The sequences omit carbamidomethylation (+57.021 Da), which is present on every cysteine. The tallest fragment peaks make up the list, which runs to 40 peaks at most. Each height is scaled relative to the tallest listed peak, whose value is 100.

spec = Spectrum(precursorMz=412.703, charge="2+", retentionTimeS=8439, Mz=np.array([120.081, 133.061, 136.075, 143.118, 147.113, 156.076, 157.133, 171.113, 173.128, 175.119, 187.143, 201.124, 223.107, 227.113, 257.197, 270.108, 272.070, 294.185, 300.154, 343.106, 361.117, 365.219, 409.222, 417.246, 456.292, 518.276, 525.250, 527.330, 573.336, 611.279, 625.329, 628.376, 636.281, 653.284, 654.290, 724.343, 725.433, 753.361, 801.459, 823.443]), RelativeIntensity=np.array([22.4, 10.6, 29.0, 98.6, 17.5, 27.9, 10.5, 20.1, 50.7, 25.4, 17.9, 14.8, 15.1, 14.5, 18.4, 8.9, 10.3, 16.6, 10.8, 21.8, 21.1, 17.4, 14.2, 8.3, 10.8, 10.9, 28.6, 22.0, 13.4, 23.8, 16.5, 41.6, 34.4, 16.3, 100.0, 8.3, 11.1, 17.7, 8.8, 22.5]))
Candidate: AVECAFK (secure, 99%)
Modified residues: only the fixed ones
Formula: C36H57N9O11S
Theoretical neutral mass: 823.3898 Da
Intensity explained: 47%
Backbone bonds with an ion: 6 of 6
Source protein: Pyrophosphate--fructose 6-phosphate 1-phosphotransferase (pfp, A0A857A9N8)
Protein's organism: Schaalia odontolytica
Precursor neutral mass: 823.391 Da
Matched peaks: 120.08 imm(F), 143.12 a2, 147.11 y1, 171.11 b2, 294.19 y2, 300.15 b3, 343.11 internal ECA-H2O, 361.12 internal ECA, 365.22 y3, 525.25 y4, 636.28 y5-H2O, 654.29 y5, 753.36 y6

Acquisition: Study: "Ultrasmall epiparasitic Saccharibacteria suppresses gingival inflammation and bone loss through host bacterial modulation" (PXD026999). The specimen is from Schaalia odontolytica. Cells grown 24 h in BHI; SDS boiling, freeze-thaw and washes to purify cell walls; mutanolysin release of cell wall proteins; FASP trypsin digestion; C18 cleanup; nanoLC-MS/MS on Orbitrap Fusion. Sample conditions: material: cell wall; medium: brain heart infusion (BHI) broth; time: 24 h growth; extract: mutanolysin-released cell wall proteins. Enzymatic digestion was performed using trypsin. MS/MS acquired on Orbitrap Fusion.